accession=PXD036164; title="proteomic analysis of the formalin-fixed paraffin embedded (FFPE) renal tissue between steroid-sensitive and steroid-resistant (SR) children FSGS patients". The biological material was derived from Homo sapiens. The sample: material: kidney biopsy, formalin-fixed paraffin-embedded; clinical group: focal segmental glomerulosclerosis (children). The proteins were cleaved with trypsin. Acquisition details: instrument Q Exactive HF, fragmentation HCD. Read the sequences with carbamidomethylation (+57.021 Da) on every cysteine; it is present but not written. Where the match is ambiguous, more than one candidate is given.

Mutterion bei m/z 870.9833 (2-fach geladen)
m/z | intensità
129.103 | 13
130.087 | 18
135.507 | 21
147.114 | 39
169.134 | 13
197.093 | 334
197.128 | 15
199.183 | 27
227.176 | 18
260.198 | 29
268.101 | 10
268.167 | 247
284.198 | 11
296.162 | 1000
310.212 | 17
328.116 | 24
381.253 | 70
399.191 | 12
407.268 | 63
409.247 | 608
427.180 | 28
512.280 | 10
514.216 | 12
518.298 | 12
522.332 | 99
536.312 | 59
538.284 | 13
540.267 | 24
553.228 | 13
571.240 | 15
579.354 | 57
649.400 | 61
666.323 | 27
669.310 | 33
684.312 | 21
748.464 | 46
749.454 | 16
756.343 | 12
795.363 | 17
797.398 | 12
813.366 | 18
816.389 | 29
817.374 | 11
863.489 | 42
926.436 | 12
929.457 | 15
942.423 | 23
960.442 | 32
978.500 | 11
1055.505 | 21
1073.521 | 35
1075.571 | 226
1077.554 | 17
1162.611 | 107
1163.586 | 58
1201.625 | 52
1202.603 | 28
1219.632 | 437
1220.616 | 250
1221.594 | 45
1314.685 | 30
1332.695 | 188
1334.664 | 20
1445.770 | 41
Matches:
1) (fo)-APVILGSPDDVLEFLK (0.90)
Formula: C81H129N17O25
Monoisotopic mass: 1739.9346 Da
Explained intensity: 78%
Taxon: Homo sapiens
Observed mass: 1739.952 Da
Stretches of unproven order: A1-P2, P8-D9
Identified fragments: y1-H2O at 129.10; y1-NH3 at 130.09; y1 at 147.11; internal PV-CO at 169.13; b2 at 197.09; internal PV at 197.13; internal IL-CO at 199.18; internal IL at 227.18; y2 at 260.20; a3 at 268.17; internal ILG at 284.20; b3 at 296.16; internal PVI at 310.21; internal PDD at 328.12; a4 at 381.25; y3 at 407.27; b4 at 409.25; y4-H2O at 518.30; b5 at 522.33; y4 at 536.31; y9 2+ at 538.28; internal PDDVL at 540.27; b6 at 579.35; y5 at 649.40; internal PDDVLE at 669.31; y6 at 748.46; y7 at 863.49; y9 at 1075.57; y10 at 1162.61; y11-H2O at 1201.63; y11-NH3 at 1202.60; y11 at 1219.63